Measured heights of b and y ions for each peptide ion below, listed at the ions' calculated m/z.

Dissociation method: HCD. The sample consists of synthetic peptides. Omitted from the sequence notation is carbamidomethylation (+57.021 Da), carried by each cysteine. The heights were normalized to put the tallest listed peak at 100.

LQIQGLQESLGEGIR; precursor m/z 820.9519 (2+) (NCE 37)
175.119: 29 = y1
242.150: 100 = b2
288.203: 63 = y2
345.224: 25 = y3
355.234: 8 = b3
474.267: 9 = y4
531.289: 16 = y5
540.314: 2 = b5
644.373: 10 = y6
731.405: 31 = y7
860.447: 25 = y8
910.499: 2 = b8
988.506: 34 = y9
1101.590: 15 = y10
1158.611: 80 = y11
1286.670: 31 = y12
1399.754: 37 = y13

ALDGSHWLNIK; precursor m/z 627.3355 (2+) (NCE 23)
147.113: 31 = y1
185.128: 17 = b2
260.197: 14 = y2
300.155: 11 = b3
374.240: 19 = y3
405.735: 3 = y6(2+)
444.209: 4 = b5
449.251: 4 = y7(2+)
477.761: 61 = y8(2+)
487.324: 21 = y4
497.741: 4 = b9(2+)
535.275: 100 = y9(2+)
581.268: 17 = b6
591.817: 17 = y10(2+)
673.403: 29 = y5
767.347: 15 = b7
810.462: 20 = y6
880.431: 18 = b8
897.494: 13 = y7
954.516: 18 = y8
994.474: 28 = b9
1069.542: 56 = y9
1107.558: 37 = b10

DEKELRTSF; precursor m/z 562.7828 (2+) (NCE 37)
166.086: 10 = y1
245.077: 6 = b2
253.118: 5 = y2
354.166: 1 = y3
373.172: 1 = b3
386.203: 2 = b6(2+)
436.727: 1 = b7(2+)
440.748: 18 = y7(2+)
480.243: 2 = b8(2+)
502.214: 6 = b4
505.269: 4 = y8(2+)
510.267: 19 = y4
623.351: 59 = y5
752.394: 100 = y6
771.400: 2 = b6
880.489: 35 = y7
959.479: 1 = b8
1009.531: 1 = y8

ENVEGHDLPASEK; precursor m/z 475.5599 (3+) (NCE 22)
147.113: 2 = y1
244.093: 5 = b2
266.142: 40 = y5(2+)
343.161: 1 = b3
363.187: 5 = y3
434.225: 11 = y4
448.727: 6 = y8(2+)
477.238: 98 = y9(2+)
531.277: 58 = y5
541.759: 100 = y10(2+)
591.293: 55 = y11(2+)
644.361: 3 = y6
648.315: 9 = y12(2+)
759.388: 6 = y7

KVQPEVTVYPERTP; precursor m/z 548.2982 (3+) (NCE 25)
116.071: 2 = y1
291.666: 1 = b5(2+)
300.161: 53 = y5(2+)
341.200: 1 = b6(2+)
356.229: 6 = b3
373.219: 2 = y3
381.693: 35 = y6(2+)
391.724: 10 = b7(2+)
441.258: 3 = b8(2+)
502.262: 5 = y4
522.790: 2 = b9(2+)
582.325: 3 = b5
599.315: 100 = y5
681.393: 7 = b6
762.378: 24 = y6
782.441: 15 = b7
861.446: 3 = y7
881.509: 32 = b8
1044.572: 4 = b9

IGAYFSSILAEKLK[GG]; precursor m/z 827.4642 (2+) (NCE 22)
242.150: 11 = b3
261.156: 61 = y1
374.240: 20 = y2
405.213: 12 = b4
502.335: 34 = y3
552.282: 21 = b5
631.377: 38 = y4
639.314: 5 = b6
702.414: 72 = y5
706.893: 20 = y11(2+)
726.346: 8 = b7
742.411: 11 = y12(2+)
770.922: 26 = y13(2+)
815.499: 100 = y6
839.430: 35 = b8
928.583: 25 = y7
952.514: 26 = b9
1015.615: 32 = y8
1023.551: 17 = b10
1102.647: 57 = y9
1152.594: 17 = b11
1249.715: 39 = y10
1280.688: 12 = b12
1393.773: 44 = b13
1412.778: 7 = y11

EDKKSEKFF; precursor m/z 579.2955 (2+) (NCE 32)
166.086: 22 = y1
313.155: 36 = y2
373.172: 2 = b3
423.222: 8 = b7(2+)
441.250: 7 = y3
457.261: 28 = y7(2+)
496.756: 34 = b8(2+)
501.267: 4 = b4
514.774: 10 = y8(2+)
570.292: 100 = y4
588.299: 6 = b5
657.324: 11 = y5
717.341: 8 = b6
785.419: 20 = y6
845.436: 13 = b7
913.514: 6 = y7
992.505: 6 = b8

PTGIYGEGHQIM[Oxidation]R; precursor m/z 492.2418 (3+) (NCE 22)
199.108: 27 = b2
472.224: 9 = y8(2+)
553.756: 36 = y9(2+)
638.809: 100 = y11(2+)
689.333: 82 = y12(2+)